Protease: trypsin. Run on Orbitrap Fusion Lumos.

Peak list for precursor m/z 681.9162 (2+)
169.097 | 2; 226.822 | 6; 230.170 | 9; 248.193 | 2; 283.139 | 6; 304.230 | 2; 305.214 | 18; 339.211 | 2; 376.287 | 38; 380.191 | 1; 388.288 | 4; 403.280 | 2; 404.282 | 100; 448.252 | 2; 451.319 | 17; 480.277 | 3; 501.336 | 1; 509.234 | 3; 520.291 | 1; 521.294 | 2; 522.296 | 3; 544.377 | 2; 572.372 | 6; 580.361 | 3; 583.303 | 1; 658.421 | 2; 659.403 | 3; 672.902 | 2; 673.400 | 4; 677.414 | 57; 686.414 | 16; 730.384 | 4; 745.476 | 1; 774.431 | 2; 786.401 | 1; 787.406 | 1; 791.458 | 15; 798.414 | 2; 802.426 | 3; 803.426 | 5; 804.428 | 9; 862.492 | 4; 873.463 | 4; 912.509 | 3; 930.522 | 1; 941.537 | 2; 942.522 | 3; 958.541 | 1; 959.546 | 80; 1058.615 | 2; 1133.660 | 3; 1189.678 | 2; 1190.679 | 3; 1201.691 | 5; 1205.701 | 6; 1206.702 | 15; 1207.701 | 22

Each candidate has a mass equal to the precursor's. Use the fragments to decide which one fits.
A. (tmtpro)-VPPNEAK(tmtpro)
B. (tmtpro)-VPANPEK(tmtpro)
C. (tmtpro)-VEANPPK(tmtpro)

(tmtpro)-VPANPEK(tmtpro), candidate B. b and y ions matched to peaks: 7 for A, 12 for B and 5 for C.

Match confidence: very high
Ion assignments:
451.32	y1
580.36	y2
677.41	y3
791.46	y4
862.49	y5
959.55	y6
480.28	y6^2
404.28	b1
501.34	b2
572.37	b3
686.41	b4
912.51	b6
659.40	y3-H2O
774.43	y4-NH3
941.54	y6-H2O
942.52	y6-NH3
376.29	a1
544.38	a3
658.42	a4
673.40	precursor-NH3^2
169.10	internal-PA
283.14	internal-PAN
380.19	internal-PANP
509.23	internal-PANPE
305.21	tag ion